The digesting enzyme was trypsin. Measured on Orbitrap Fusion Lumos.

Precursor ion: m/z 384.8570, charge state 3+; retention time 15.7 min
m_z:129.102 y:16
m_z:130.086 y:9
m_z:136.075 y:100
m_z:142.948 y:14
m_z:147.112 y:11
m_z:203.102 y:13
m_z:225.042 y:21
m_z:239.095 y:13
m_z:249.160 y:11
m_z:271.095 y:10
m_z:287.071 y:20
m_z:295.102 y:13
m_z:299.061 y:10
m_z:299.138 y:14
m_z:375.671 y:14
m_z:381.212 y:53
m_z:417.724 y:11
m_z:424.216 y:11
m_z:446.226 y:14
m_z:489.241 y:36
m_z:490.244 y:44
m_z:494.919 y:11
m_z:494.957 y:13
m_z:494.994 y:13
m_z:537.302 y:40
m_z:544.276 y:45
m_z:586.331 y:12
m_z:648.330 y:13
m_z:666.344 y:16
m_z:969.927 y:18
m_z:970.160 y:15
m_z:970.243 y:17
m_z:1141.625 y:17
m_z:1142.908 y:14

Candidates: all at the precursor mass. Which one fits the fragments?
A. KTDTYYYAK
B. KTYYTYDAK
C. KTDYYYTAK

It's A: KTDTYYYAK. Matching the b and y ions to the spectrum gives 4 for A, 1 for B and 1 for C.

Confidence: confident, 99%
Peak assignments: y1 (147.112) | y3 (381.212) | y4 (544.276) | b4 (446.226) | y1-H2O (129.102) | y1-NH3 (130.086) | imm(Y) (136.075)